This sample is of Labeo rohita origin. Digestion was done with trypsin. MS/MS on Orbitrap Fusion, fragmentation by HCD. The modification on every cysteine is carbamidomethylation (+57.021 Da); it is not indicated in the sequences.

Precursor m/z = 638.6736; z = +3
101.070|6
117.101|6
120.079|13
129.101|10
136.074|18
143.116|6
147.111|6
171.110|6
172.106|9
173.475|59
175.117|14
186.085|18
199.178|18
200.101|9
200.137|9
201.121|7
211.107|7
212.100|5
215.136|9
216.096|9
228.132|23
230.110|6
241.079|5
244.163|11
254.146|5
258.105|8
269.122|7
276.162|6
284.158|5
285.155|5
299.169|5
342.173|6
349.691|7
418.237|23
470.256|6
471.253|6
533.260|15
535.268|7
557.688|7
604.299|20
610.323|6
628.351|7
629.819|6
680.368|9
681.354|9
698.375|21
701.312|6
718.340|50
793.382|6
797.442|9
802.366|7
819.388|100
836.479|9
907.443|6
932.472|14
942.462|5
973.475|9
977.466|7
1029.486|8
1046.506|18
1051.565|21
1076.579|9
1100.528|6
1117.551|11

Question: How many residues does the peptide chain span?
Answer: 19 residues.

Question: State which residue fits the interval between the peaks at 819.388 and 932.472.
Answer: They sit 113.084 apart, and that matches leucine or isoleucine (L/I) (residue mass 113.084).

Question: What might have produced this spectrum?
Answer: VQNATLAVANITNADAATR
Chance of being right: 99%

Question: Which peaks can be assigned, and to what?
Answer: [(819.388, "y8"), (718.340, "y7"), (418.237, "y4"), (228.132, "b2"), (698.375, "b7"), (604.299, "y6"), (186.085, "int. NA"), (1046.506, "y10"), (533.260, "y5"), (932.472, "y9"), (175.117, "y1"), (1117.551, "y11"), (216.096, "int. TN"), (680.368, "b7-H2O"), (200.137, "a2"), (797.442, "b8"), (215.136, "int. TL"), (681.354, "b7-NH3"), (1029.486, "y10-NH3"), (258.105, "int. ADA"), (211.107, "b2-NH3"), (802.366, "y8-NH3"), (101.070, "immonium Q"), (1100.528, "y11-NH3"), (143.116, "int. AV-CO"), (171.110, "int. AV"), (276.162, "y2"), (342.173, "b3"), (701.312, "y7-NH3"), (285.155, "int. VAN"), (299.169, "int. ANI")]

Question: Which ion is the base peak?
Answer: The ion at m/z 819.388 is y8, corresponding to the last 8 residues (TNADAATR), charge 1+.

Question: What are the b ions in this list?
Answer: b2, b3, b7 and b8.